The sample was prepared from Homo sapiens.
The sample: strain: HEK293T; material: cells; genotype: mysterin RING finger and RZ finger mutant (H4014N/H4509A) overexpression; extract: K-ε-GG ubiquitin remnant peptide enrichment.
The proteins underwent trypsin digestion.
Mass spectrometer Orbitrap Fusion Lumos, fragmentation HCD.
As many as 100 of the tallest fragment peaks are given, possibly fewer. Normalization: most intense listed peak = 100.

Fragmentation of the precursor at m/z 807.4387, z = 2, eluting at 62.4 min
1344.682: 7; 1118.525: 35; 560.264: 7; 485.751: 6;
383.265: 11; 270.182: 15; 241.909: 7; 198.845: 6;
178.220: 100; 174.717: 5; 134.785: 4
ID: GLVLLPK(gg)TEC(cam)DVR (90%)
Chemical formula: C69H120N20O22S; Mass error: +1.3 ppm; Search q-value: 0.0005; Protein: Coronin-7 (CORO7, P57737); Position in protein: 781-793; Organism: Homo sapiens
Identified fragments: 270.182 [b3]; 383.265 [b4]; 1118.525 [y8]; 1344.682 [y10]